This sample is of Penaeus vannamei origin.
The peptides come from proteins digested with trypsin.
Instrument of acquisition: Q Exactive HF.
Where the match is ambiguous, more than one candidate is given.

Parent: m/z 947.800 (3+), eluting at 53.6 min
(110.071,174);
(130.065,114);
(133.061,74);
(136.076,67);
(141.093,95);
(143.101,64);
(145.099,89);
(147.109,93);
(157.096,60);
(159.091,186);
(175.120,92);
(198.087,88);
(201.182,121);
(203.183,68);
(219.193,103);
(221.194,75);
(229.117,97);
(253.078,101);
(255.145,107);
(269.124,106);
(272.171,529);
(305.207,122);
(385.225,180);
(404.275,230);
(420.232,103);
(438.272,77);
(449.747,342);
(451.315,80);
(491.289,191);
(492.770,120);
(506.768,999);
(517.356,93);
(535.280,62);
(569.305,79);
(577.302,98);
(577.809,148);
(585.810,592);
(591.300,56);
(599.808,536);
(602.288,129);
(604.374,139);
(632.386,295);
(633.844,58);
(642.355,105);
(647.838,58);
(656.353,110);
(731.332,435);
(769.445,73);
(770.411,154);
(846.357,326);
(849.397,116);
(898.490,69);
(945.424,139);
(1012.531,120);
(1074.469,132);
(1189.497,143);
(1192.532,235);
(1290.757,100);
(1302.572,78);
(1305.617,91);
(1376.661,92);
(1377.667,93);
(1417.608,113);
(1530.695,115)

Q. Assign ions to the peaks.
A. 175.120 y1, 272.171 y2, 602.288 y5, 731.332 y6, 846.357 y7, 945.424 y8, 1074.469 y9, 1189.497 y10, 1302.572 y11, 1417.608 y12, 1530.695 y13, 404.275 b1, 517.356 b2, 632.386 b3, 769.445 b4, 385.225 b4++, 898.490 b5, 449.747 b5++, 1012.531 b6, 506.768 b6++, 599.808 b7++, 656.353 b8++, 770.411 b10++, 255.145 y2-NH3, 591.300 b7-NH3++, 647.838 b8-NH3++, 229.117 internal LD, 110.071 immonium H, 159.091 immonium W

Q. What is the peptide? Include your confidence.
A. [iTRAQ8plex]-VLDHENWILDLDEVN[Deamidated]ESNEPR, high

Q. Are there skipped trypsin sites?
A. None present.

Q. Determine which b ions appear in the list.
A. b1, b2, b3, b4, b5, b6, b7, b8 and b10.